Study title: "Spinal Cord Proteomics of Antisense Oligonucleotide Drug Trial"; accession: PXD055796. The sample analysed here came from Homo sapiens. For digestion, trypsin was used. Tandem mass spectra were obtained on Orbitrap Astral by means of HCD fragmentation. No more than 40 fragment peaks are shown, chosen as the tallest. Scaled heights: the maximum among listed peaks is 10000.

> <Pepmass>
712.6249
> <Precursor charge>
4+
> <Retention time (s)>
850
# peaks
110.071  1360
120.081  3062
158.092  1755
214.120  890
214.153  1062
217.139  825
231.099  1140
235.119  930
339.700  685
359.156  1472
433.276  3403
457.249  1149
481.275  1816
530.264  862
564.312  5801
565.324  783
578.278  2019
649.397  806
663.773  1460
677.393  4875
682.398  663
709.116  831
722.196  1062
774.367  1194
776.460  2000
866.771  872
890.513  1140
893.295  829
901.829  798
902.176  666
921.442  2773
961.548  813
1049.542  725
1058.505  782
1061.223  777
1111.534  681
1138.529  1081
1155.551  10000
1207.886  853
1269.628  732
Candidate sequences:
1) [TMTpro]-QMLVNAFTEQILPHFSTEGPQR (99%)
Chemical formula: C121[13C]7H200N32[15N]2O37S; Calculated mass: 2846.4710 Da; Precursor error: -0.2 ppm; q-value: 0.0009; Residues the ladder does not order: F7-L12, S16-E18, G19-R22
Peak identities: {"457.249": "y4+", "774.367": "y7+", "921.442": "y8+", "1058.505": "y9+", "1155.551": "y10+", "578.278": "y10++", "433.276": "b1+", "564.312": "b2+", "677.393": "b3+", "776.460": "b4+", "890.513": "b5+", "961.548": "b6+", "158.092": "y1-NH3+", "1138.529": "y10-NH3+", "649.397": "a3+", "214.120": "internal-VN", "235.119": "internal-PH", "359.156": "internal-TEQ", "110.071": "imm H", "120.081": "imm F"}